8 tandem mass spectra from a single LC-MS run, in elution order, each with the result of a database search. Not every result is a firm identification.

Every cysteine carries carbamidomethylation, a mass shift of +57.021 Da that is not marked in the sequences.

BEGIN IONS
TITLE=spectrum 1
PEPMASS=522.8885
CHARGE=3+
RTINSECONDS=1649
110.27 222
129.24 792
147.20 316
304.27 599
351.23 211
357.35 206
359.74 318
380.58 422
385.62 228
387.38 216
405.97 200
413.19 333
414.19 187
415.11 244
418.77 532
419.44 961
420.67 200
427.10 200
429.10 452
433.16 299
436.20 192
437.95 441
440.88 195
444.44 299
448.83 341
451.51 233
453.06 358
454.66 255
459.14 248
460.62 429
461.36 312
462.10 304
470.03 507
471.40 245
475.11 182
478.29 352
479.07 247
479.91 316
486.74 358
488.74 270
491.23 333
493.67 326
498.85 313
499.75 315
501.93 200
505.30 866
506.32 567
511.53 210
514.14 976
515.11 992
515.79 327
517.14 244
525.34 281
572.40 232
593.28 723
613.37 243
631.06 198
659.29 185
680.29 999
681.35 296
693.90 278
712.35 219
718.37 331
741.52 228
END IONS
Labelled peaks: 304.27 = y2 +ER; 419.44 = y3 +D; 593.28 = y5 +SS; 680.29 = y6 +S; 387.38 = b3 +EKE; 380.58 = b6(2+) +DEQ; 444.44 = b7(2+) +Q; 613.37 = b5-18; 517.14 = precursor-18(3+); 681.35 = y6 iso1
Top hit: EKEDEQQSSSDER
Probability: 0.99
Mods: none
Order taken from the database: E1-E3, D4-Q6, E12-R13

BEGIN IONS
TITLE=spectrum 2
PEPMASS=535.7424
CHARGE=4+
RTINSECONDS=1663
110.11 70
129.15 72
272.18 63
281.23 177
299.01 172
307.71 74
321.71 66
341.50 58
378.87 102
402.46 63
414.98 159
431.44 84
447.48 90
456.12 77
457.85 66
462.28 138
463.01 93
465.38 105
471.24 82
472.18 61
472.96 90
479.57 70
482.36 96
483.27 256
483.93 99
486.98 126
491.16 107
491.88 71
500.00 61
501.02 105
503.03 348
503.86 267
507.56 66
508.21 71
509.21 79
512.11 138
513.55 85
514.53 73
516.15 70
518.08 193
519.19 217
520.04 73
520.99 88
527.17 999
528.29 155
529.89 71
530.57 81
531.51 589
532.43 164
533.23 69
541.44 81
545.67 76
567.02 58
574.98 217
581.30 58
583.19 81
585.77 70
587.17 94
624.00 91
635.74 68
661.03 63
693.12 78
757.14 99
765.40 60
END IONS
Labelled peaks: 491.16 = y4; 378.87 = b6(2+); 447.48 = b7(2+) +H; 757.14 = b13(2+); 503.03 = b8-18(2+); 531.51 = precursor-18(4+)
Top hit: HRHPLDHECSGEGHQTSR
Probability: 0.99
Mods: only the fixed ones
Order taken from the database: H1-D6, E8-G13, Q15-R18

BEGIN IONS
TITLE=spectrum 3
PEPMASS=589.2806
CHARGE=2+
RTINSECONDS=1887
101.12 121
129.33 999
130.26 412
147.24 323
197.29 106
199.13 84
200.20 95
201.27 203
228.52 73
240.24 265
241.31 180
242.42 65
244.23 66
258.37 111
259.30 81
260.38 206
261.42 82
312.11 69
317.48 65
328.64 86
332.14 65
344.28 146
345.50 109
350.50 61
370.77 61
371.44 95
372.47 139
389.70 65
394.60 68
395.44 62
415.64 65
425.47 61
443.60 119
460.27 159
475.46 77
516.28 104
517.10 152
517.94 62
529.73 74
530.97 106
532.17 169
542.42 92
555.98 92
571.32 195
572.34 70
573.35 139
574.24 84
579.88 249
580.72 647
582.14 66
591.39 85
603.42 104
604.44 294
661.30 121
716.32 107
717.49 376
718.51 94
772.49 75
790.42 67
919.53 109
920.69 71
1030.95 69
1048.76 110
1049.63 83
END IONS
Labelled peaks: 147.24 = y1 +K; 260.38 = y2 +L; 1048.76 = y8; 661.30 = b5; 129.33 = y1-18; 772.49 = b6-17; 580.72 = precursor-18(2+); 1049.63 = y8 iso1
Top hit: EMEDRQELK
Probability: 0.60
Next best: EEMDRQELK [0.10]; EEEEKEKEK [0.05]

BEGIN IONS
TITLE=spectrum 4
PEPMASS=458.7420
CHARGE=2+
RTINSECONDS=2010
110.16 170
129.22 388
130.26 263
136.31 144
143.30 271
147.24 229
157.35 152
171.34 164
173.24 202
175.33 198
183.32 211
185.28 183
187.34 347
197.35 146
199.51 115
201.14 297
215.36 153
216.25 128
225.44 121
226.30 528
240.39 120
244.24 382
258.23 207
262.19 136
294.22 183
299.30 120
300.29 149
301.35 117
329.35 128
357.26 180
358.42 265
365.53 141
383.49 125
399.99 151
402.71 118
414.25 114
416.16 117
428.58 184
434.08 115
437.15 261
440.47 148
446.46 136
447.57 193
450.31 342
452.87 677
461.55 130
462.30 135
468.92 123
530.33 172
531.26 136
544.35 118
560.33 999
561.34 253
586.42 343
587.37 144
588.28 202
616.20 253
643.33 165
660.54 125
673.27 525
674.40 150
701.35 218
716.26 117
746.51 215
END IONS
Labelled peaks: 147.24 = y1 +K; 244.24 = y2 +P; 357.26 = y3 +L; 588.28 = y6 +GSS; 716.26 = y7 +Q; 201.14 = b2 +EA; 329.35 = b3 +Q; 560.33 = b6 +GSS; 673.27 = b7 +L; 129.22 = y1-18; 226.30 = y2-18; 173.24 = a2; 561.34 = b6 iso1; 674.40 = b7 iso1
Top hit: EAQGSSLPK
Probability: 0.95
Mods: none
Order taken from the database: E1-A2, G4-S6

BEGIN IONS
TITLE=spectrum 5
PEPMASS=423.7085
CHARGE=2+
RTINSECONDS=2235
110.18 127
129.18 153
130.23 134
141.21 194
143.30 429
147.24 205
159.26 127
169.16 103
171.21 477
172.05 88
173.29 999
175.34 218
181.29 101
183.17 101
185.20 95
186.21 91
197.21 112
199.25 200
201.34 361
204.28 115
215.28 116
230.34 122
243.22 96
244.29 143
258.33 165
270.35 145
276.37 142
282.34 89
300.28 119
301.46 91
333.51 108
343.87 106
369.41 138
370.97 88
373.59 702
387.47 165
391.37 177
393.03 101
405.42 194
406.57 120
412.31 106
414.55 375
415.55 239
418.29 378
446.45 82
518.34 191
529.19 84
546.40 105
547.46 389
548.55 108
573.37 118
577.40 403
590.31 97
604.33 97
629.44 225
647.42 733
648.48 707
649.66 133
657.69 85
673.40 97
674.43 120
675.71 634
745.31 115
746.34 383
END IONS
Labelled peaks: 175.34 = y1 +R; 391.37 = y3 +TD; 577.40 = y4 +W; 648.48 = y5 +A; 373.59 = y6(2+) +P; 199.25 = b2 +TP; 270.35 = b3 +A; 181.29 = b2-18; 171.21 = a2; 414.55 = precursor-18(2+); 159.26 = imm W; 649.66 = y5 iso1
Top hit: TPAWTDR
Probability: 0.60

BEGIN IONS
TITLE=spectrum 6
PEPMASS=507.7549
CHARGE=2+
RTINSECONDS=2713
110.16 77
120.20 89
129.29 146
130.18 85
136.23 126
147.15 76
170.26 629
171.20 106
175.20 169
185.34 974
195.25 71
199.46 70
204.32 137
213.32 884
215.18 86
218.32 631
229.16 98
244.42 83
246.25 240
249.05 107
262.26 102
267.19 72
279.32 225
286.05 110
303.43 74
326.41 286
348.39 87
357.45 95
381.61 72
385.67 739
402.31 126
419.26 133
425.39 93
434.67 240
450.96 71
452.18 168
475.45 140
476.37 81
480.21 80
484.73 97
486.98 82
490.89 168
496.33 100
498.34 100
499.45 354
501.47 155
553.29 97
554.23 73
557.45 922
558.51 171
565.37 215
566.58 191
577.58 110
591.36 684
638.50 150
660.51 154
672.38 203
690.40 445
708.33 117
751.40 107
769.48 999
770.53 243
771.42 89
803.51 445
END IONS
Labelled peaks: none made
Top hit: no peptide assigned

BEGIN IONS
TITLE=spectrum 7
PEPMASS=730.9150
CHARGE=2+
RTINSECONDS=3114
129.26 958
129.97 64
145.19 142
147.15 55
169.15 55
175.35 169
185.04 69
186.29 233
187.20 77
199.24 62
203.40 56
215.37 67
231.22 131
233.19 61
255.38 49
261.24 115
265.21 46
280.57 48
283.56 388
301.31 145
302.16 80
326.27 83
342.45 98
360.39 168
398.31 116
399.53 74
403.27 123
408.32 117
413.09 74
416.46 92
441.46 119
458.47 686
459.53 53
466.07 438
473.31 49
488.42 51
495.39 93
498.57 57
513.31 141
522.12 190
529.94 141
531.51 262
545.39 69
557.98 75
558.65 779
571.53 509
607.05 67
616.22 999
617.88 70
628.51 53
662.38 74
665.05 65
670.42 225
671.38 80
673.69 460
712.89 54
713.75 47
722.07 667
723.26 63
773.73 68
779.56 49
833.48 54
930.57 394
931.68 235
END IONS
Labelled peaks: 175.35 = y1 +R; 458.47 = y4 +ALV; 571.53 = y5 +L; 628.51 = y6 +G; 186.29 = b2 +GQ; 833.48 = b8; 441.46 = y4-17; 169.15 = b2-17; 265.21 = b3-18; 255.38 = a3; 722.07 = precursor-18(2+); 459.53 = y4 iso1
Top hit: GQPQVPPEGLALVR
Probability: 0.35

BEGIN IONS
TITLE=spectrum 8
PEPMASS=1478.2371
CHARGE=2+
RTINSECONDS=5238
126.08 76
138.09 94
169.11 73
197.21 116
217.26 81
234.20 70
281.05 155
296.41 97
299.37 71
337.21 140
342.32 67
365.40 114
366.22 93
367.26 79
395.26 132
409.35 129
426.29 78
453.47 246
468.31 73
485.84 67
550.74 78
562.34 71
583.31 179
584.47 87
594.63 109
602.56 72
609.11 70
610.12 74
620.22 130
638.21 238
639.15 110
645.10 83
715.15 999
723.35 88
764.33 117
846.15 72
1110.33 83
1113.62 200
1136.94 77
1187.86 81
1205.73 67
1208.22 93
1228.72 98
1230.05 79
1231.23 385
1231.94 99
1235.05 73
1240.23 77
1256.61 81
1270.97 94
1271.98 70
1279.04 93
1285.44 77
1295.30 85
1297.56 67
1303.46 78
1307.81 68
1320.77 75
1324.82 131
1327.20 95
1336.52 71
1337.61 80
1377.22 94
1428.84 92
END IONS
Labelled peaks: none made
Top hit: unknown

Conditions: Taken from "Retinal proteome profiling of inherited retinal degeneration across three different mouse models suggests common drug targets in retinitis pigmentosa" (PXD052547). Sampled organism(s): Mus musculus. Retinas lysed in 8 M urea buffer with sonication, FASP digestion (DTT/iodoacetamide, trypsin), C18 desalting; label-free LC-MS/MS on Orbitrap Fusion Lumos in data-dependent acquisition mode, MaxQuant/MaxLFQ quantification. The sample: material: retina; genotype: RhoP23H/WT heterozygous; health: retinitis pigmentosa model (autosomal dominant). The peptides result from digestion with trypsin. MS/MS on Orbitrap Fusion Lumos, fragmentation by HCD. Fragments were measured at unit resolution, so match them within 0.5 m/z.